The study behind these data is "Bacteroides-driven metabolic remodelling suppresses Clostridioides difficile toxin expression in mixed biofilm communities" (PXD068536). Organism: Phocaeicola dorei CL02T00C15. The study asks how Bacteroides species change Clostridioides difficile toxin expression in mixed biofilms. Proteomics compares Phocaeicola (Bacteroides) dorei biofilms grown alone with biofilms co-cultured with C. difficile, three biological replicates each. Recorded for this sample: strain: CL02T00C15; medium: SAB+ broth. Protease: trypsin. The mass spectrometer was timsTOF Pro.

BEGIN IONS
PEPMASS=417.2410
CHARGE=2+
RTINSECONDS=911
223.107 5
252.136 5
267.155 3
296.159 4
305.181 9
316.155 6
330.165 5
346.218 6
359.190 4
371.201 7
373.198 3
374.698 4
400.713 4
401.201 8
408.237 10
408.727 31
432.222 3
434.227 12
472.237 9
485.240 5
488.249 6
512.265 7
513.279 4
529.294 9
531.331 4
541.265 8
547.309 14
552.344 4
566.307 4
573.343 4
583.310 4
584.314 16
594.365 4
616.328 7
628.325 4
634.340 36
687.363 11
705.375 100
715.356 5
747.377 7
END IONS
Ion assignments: [(305.181, "y3 +ASK"), (434.227, "y4 +E"), (547.309, "y5 +L"), (634.340, "y6 +S"), (705.375, "y7 +A"), (529.294, "b5"), (687.363, "b7 +AS"), (616.328, "y6-H2O"), (512.265, "b5-NH3"), (583.310, "b6-NH3"), (408.237, "prec-H2O++"), (408.727, "prec-NH3++"), (330.165, "SLE internal"), (401.201, "ASLE internal")]
What it could be:
1) KASLEASK, 0.99
PTMs: none
Theoretical neutral mass: 832.4654 Da
Mass error: +2.4 ppm
Matched intensity: 66%
Bond coverage: 6 of 7
Residues the ladder does not order: A6-S7